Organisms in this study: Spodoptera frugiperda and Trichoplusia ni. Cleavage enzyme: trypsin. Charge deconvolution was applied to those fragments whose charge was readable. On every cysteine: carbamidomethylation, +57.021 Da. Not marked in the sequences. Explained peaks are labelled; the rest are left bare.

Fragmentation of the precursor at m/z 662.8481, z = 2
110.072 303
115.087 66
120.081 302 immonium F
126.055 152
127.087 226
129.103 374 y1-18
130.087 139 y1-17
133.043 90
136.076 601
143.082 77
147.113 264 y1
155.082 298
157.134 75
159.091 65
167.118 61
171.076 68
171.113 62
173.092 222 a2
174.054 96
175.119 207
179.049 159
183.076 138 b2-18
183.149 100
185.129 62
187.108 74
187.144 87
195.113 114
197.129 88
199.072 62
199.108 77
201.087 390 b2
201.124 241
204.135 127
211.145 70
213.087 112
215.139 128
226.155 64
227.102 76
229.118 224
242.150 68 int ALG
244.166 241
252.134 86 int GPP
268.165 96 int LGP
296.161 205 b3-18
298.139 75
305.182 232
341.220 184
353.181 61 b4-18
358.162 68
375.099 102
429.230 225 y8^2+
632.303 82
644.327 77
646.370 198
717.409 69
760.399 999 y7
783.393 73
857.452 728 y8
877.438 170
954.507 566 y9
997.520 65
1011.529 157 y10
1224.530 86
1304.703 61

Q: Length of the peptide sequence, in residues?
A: 13 residues long.

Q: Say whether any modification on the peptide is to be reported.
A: No modifications to list.

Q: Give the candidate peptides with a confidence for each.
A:
#1 EALGPPPPFGNTK - 98%

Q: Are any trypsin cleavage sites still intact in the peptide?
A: Zero missed sites.

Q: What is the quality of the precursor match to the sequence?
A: That is an error of -0.5 ppm, since the calculated m/z is 662.8484.